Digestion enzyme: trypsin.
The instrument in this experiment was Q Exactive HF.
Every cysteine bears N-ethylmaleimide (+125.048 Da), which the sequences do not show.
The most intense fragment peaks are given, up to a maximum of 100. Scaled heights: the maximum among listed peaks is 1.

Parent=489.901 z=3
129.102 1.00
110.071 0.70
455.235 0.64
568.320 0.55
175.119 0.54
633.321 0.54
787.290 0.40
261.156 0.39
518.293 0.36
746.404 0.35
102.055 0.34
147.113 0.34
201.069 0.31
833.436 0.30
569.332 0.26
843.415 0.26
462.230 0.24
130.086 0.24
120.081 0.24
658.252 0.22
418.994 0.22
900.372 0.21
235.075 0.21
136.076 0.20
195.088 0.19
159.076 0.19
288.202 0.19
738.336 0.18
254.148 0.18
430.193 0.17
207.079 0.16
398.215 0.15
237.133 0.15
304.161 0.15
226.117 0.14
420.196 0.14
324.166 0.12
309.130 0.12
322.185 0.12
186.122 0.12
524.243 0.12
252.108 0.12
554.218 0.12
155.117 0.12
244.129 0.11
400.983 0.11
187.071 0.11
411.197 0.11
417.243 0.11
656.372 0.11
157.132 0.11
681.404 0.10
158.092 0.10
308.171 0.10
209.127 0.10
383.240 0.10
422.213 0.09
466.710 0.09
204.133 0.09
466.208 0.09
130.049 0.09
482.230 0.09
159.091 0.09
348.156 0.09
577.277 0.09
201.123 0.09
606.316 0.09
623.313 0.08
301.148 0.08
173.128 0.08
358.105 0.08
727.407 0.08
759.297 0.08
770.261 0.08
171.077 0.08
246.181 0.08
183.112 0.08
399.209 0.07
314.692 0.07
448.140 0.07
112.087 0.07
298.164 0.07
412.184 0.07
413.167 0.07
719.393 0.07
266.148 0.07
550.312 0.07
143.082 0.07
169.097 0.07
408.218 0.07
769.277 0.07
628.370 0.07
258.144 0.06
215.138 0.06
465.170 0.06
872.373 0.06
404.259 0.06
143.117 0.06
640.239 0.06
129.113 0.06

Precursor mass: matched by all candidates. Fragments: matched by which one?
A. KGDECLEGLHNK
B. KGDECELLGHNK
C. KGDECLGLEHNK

B, namely KGDECELLGHNK. Matches (b and y ions) = 9 for A, 12 for B and 7 for C.

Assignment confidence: very strong
Fragment assignments:
| m/z | ion |
|---|---|
| 102.055 | immonium E |
| 110.071 | immonium H |
| 129.102 | y_1-H2O |
| 130.086 | y_1-NH3 |
| 147.113 | y_1 |
| 169.097 | b_2-NH3 |
| 186.122 | b_2 |
| 244.129 | y_2-NH3 |
| 261.156 | y_2 |
| 301.148 | b_3 |
| 308.171 | int(LGH) |
| 309.130 | int(GHN) |
| 398.215 | y_3 |
| 412.184 | b_4-H2O |
| 413.167 | b_4-NH3 |
| 422.213 | int(LGHN) |
| 430.193 | b_4 |
| 455.235 | y_4 |
| 568.320 | y_5 |
| 640.239 | b_5-H2O |
| 658.252 | b_5 |
| 681.404 | y_6 |
| 759.297 | a_6 |
| 769.277 | b_6-H2O |
| 770.261 | b_6-NH3 |
| 787.290 | b_6 |
| 900.372 | b_7 |
Another precursor seems to contribute: M[Oxidation]SLDTIER (2+, m/z 490.74): y_1 175.119, b_2 235.075, y_2 304.161, b_3 348.156, y_3 417.243, y_4 518.293, y_5 633.321, y_6 746.404, y_7 833.436